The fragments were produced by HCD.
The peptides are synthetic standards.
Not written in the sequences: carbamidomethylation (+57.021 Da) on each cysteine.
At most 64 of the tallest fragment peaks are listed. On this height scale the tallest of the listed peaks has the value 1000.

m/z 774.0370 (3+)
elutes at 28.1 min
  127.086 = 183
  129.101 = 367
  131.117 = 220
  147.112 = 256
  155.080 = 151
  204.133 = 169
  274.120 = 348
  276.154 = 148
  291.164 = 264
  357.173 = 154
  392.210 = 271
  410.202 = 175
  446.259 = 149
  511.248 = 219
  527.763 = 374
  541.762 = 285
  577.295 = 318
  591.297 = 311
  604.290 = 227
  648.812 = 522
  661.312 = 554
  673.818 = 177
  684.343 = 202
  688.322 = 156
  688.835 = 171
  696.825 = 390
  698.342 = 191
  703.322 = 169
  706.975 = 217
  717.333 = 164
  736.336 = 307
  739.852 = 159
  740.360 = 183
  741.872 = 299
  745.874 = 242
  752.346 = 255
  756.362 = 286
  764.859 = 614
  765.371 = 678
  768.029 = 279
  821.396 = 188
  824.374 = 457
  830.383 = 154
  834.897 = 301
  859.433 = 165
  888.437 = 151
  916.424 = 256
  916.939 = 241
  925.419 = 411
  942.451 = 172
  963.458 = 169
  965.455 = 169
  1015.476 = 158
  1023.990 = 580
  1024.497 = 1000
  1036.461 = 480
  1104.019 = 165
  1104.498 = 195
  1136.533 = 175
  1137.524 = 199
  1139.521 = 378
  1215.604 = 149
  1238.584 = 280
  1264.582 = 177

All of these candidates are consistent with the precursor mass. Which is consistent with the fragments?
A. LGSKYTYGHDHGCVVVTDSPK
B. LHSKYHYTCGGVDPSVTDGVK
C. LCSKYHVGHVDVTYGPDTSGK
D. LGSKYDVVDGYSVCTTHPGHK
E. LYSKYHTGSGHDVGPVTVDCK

Candidate C: LCSKYHVGHVDVTYGPDTSGK. Matched ions (b and y): 2 for A, 2 for B, 23 for C, 2 for D and 4 for E.

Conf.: confident
Peak labels: 127.086 int GP-28, 129.101 y(1)-18, 147.112 y(1), 155.080 int GP, 204.133 y(2), 274.120 b(2), 291.164 y(3), 392.210 y(4), 541.762 b(9)(2+), 591.297 b(10)(2+), 604.290 y(6), 648.812 b(11)(2+), 661.312 y(7), 688.322 y(13)(2+), 698.342 b(12)(2+), 736.336 y(20)(3+), 739.852 b(13)-18(2+), 740.360 b(13)-17(2+), 768.029 precursor-18(3+), 821.396 b(14)-18(2+), 824.374 y(8), 834.897 y(16)(2+), 888.437 b(7), 916.424 y(17)(2+), 925.419 y(9), 1015.476 b(18)(2+), 1023.990 y(19)(2+), 1024.497 y(10), 1104.019 y(20)(2+), 1139.521 y(11), 1238.584 y(12)